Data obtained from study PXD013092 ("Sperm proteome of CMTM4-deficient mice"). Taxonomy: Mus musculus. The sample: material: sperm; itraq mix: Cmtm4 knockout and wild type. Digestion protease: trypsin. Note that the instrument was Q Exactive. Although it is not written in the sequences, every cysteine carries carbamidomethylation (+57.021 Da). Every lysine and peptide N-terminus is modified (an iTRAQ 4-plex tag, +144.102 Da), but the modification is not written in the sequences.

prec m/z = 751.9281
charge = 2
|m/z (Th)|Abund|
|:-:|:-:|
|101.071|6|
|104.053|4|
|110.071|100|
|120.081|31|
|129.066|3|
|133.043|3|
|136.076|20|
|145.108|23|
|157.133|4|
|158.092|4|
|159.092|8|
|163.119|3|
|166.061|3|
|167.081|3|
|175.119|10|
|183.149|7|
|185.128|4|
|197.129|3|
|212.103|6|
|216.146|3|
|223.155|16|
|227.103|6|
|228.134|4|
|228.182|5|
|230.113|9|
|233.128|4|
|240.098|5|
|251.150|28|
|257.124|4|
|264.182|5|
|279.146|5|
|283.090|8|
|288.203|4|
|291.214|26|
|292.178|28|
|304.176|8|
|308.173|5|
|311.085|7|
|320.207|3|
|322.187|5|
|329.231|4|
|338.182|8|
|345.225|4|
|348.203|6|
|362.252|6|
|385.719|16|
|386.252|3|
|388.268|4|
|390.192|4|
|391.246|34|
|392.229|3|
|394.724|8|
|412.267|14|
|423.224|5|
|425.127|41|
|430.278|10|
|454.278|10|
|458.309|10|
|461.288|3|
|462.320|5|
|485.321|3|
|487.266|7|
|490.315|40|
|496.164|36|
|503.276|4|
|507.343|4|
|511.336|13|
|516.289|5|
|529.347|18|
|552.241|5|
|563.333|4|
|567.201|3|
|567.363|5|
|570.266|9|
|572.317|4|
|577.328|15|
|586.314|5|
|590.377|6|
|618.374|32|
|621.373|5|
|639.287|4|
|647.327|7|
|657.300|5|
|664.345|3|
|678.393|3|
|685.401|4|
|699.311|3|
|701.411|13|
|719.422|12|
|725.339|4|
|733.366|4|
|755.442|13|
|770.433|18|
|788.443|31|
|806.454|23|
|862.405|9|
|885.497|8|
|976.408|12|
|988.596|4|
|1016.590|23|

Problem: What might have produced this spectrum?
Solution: FVVQTSPIHLAF 0.99

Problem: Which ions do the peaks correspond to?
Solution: y4 (487.266); b1 (292.178); b2 (391.246); b3 (490.315); b4 (618.374); b5 (719.422); b6 (806.454); b8 (1016.590); b9(2+) (577.328); b5-H2O (701.411); b6-H2O (788.443); a1 (264.182); a3 (462.320); a4 (590.377); a8 (988.596); internal HLA (322.187); internal PIH (348.203); internal PIHL (461.288); Imm-Q (101.071); Imm-H (110.071); Imm-F (120.081); cleaved tag (145.108)

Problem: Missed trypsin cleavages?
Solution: No missed cleavages.

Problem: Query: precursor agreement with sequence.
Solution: Theoretical m/z = 751.9280, thus error = +0.1 ppm.

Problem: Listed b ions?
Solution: b1, b2, b3, b4, b5, b6, b8 and b9.

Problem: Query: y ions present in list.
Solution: y4.